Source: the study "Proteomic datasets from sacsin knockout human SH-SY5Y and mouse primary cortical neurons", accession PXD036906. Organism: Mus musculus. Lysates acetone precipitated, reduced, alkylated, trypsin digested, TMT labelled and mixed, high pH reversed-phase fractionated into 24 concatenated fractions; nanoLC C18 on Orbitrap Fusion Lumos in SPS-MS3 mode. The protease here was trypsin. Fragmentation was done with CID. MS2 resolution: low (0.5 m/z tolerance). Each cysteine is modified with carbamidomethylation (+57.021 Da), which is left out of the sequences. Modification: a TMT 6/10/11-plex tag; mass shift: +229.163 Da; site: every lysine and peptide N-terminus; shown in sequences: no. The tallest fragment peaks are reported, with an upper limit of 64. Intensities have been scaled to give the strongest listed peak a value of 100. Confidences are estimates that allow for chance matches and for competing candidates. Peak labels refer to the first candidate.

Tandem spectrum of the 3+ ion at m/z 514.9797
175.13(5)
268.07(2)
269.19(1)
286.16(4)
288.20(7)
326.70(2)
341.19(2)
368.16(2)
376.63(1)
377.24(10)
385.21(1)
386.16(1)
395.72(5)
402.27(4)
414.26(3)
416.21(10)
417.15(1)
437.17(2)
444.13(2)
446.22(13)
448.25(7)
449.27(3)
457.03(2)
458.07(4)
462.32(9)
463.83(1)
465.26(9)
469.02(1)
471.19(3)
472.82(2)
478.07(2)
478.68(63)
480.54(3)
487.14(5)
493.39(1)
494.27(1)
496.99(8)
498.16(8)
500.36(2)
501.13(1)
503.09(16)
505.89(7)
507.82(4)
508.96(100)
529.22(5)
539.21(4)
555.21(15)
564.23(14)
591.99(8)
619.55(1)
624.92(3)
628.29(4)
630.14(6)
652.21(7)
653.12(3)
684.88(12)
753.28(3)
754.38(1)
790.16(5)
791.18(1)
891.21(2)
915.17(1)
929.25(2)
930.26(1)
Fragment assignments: 175.13 y1, 288.20 y2, 416.21 y3, 529.22 y4, 630.14 y5, 395.72 y6 2+, 446.22 y7 2+, 503.09 y8 2+, 539.21 b3, 652.21 b4, 753.28 b5, 377.24 b5 2+, 507.82 b7 2+, 564.23 b8 2+, 628.29 b9 2+, 684.88 b10 2+, 555.21 b8-H2O 2+, 508.96 parent-H2O 3+, 417.15 y3 13C, 653.12 b4 13C, 754.38 b5 13C
Interpretation: LPVLTCTLQLR 0.99
Mods: only the fixed ones
Formula: C66[13C]4H124N17[15N]O18S
Monoisotopic mass: 1541.9166 Da
Error: +0.4 ppm
Bond coverage: 8 of 10
Measured neutral mass: 1541.917 Da